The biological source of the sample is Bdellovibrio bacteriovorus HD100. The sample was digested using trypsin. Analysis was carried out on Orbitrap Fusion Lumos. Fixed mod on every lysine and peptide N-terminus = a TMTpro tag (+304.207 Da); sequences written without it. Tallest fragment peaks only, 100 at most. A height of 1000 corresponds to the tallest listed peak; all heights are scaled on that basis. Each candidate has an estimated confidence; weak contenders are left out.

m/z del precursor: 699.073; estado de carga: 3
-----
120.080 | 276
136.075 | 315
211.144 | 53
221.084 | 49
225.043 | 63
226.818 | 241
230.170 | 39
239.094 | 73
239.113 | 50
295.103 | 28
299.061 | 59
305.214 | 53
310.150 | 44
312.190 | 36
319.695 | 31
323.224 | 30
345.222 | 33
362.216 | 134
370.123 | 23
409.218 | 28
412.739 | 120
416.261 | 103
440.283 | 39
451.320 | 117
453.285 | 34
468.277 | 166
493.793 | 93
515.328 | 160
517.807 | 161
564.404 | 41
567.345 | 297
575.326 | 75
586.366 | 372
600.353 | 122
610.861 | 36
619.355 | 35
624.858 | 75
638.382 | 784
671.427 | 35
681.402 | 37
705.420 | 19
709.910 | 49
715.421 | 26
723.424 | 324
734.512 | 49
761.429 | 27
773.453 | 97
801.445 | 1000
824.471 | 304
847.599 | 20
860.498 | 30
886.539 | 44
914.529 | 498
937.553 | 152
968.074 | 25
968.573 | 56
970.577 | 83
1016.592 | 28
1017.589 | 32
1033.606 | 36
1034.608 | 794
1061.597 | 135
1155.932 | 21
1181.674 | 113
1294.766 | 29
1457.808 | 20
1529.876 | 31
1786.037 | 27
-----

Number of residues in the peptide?
Length: 16 residues.

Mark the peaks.
801.445,b4
1034.608,y10
638.382,b3
914.529,b5
586.366,y6
723.424,y7
136.075,imm(Y)
824.471,y8
567.345,b2
120.080,imm(F)
468.277,b1
517.807,y10++
515.328,y5
937.553,y9
1061.597,b6
362.216,y7++
412.739,y8++
1181.674,y11
416.261,y4
773.453,a4
305.214,cleaved tag
211.144,internal PL
239.113,internal TH
886.539,a5
310.150,internal THA
440.283,a1
312.190,internal PLT
1033.606,a6
619.355,internal PLTHAV
345.222,y3
1017.589,y10-NH3
1294.766,y12
409.218,internal THAV
1016.592,y10-H2O

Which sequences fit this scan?
YVAYLFPLTHAVAAVR (very strong, 99%)

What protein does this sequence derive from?
Transport permease protein (nodJ, Q6MRE8), residues 208 to 223.